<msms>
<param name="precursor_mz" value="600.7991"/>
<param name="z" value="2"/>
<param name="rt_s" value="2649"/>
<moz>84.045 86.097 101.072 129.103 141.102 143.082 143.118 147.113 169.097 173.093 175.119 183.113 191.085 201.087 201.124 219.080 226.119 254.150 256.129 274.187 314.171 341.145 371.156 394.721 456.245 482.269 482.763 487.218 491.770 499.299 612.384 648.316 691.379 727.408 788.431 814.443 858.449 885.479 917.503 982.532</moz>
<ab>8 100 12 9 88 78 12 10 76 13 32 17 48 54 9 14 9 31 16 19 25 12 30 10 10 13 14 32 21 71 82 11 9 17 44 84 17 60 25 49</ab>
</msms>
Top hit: SMPASDLPQVR (fairly high)
Modifications: none
Formula: C50H85N15O17S
Mass error: -11.0 ppm
Bonds covered: 8 of 10
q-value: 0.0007
From protein: Unconventional myosin-Id (MYO1E, A0ABI7Y7B4)
Position in protein: 847-857
Species: Felis catus
Order not fixed by the main ion series: S1-M2, P8-Q9
Labelled peaks: imm(L/I) = 86.097, int(PA-CO) = 141.102, y7 = 814.443, y5 = 612.384, int(PA) = 169.097, y4 = 499.299, y8 = 885.479, y9 = 982.532, a2 = 191.085, y1 = 175.119, int(PASD) = 371.156, y9^2+ = 491.770, y2 = 274.187, y6 = 727.408, int(PAS) = 256.129, y9-H2O^2+ = 482.763, b2 = 219.080, y4-NH3 = 482.269, imm(Q) = 101.072, int(PQ) = 226.119, imm(Q-NH3) = 84.045

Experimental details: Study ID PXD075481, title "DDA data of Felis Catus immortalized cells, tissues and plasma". Taxon: Felis catus. Proteolysis: trypsin. Mass spectrometer: Q Exactive HF. Fragmentation method: HCD.